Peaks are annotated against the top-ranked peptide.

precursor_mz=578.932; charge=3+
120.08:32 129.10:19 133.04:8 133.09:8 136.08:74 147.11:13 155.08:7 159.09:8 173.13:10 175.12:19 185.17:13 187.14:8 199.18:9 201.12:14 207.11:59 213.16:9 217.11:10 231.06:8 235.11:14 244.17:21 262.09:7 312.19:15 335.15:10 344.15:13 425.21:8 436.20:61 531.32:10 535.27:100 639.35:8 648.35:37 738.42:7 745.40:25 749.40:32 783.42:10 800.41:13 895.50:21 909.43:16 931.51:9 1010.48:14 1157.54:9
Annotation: {"175.12": "y_1", "335.15": "y_2", "436.20": "y_3", "535.27": "y_4", "648.35": "y_5", "749.40": "y_6", "909.43": "y_7", "1010.48": "y_8", "1157.54": "y_9", "235.11": "b_2", "207.11": "a_2", "173.13": "internal VT-CO", "185.17": "internal LV-CO", "201.12": "internal VT", "213.16": "internal LV", "231.06": "internal N[Deamidated]D", "262.09": "internal TC[Carbamidomethyl]", "344.15": "internal N[Deamidated]DI", "120.08": "F immonium", "133.04": "C(cam) immonium", "136.08": "Y immonium"}
Putative peptide: AYN[Deamidated]DIFTC[Carbamidomethyl]TLVTC[Carbamidomethyl]R, high / AYNDIFTC[Carbamidomethyl]TLVTC[Carbamidomethyl]R via the M+1 peak, very low
PTMs: deamidation on N3, carbamidomethylation on C8 and carbamidomethylation on C13
Formula: C74H115N19O25S2
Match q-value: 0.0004
Protein: Biotin carboxylase (SMACR_09567, A0A8S8ZG96)
Location: 1741-1754
Precursor neutral mass: 1733.774 Da

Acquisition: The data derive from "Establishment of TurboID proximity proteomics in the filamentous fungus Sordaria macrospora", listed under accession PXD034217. Taxonomy: Sordaria macrospora. Digested with trypsin. For these measurements the instrument was Q Exactive HF. Fragment m/z values are singly charged equivalents where a charge could be assigned, and as recorded otherwise.